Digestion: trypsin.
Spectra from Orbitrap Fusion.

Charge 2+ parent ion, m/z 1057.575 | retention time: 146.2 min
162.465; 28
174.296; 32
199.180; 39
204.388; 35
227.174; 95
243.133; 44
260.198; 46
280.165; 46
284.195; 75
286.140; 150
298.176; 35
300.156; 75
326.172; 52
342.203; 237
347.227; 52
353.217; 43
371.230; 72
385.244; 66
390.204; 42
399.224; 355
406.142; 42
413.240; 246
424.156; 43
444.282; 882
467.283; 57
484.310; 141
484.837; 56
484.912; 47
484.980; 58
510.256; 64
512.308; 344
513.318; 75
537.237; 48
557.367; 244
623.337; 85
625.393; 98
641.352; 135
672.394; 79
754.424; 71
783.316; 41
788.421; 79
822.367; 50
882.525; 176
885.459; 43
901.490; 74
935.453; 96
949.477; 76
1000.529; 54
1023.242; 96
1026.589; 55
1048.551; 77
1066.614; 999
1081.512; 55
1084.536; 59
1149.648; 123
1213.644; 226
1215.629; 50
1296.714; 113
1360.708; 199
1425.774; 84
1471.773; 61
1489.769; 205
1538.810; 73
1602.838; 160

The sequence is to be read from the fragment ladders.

The uncharged mass of the precursor at m/z 1057.575 (2+) is 2113.135 Da.

y series, C-terminal end first, starting from the mass of water plus a proton (19.018):
y2 260.198: +241.180 = a mass that would fit K + L/I
y3 347.227: +87.029 = S
y4 444.282: +97.055 = P
y5 557.367: +113.085 = L/I
y6 672.394: +115.027 = D
y8 882.525: +210.131 = a mass that would fit L/I + P
y10 1066.614: +184.089 = a mass that would fit P + S
y11 1213.644: +147.030 = M(+15.99)
y12 1360.708: +147.064 = F
y13 1489.769: +129.061 = E
y14 1602.838: +113.069 = L/I
How far from the last y ion to MH+? 511.30 = a gap of unknown composition

For the b series, read from the N-terminus and start from a proton (1.007):
b2 227.174: +226.167 = possibly L/I + L/I
b3 342.203: +115.029 = D
b4 413.240: +71.037 = A
b5 512.308: +99.068 = V
b6 625.393: +113.085 = L/I
b7 754.424: +129.031 = E
b8 901.490: +147.066 = F

So far the sequence reads <226.167>DAVLEFM[+15.9949]<184.089><210.131>DLPS<241.180>, with masses in place of the unread parts. L = Leu or Ile.

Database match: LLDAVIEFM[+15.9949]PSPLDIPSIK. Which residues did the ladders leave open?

226.167 = LL (calculated 226.168)
184.089 = PS (calculated 184.085)
210.131 = PL (calculated 210.137)
241.180 = IK (calculated 241.179)
The peptide's calculated mass is 2113.138 Da.

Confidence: confident, 99%
Labelled peaks:
| m/z | ion |
|---|---|
| 1066.61 | y10 |
| 444.28 | y4 |
| 399.22 | internal LDAV |
| 512.31 | b5 |
| 413.24 | b4 |
| 557.37 | y5 |
| 342.20 | b3 |
| 1213.64 | y11 |
| 1489.77 | y13 |
| 1360.71 | y12 |
| 882.53 | y8 |
| 1602.84 | y14 |
| 286.14 | internal DAV |
| 484.31 | a5 |
| 1149.65 | y11-CH4SO |
| 1296.71 | y12-CH4SO |
| 625.39 | b6 |
| 227.17 | b2 |
| 623.34 | internal PSPLDI |
| 672.39 | y6 |
| 1048.55 | b9 |
| 284.20 | internal AVI |
| 300.16 | internal LDA |
| 901.49 | b8 |
| 754.42 | b7 |
| 385.24 | a4 |
| 510.26 | internal PSPLD |
| 1471.77 | y13-H2O |
| 347.23 | y3 |
| 326.17 | internal PLD |
| 537.24 | internal IEFM[+15.9949] |
| 260.20 | y2 |
| 280.17 | internal SPL-H2O |
| 243.13 | internal IE |
| 424.16 | internal EFM[+15.9949] |
| 406.14 | internal EFM[+15.9949]-H2O |
| 390.20 | internal IEF |
| 199.18 | a2 |
| 298.18 | internal SPL |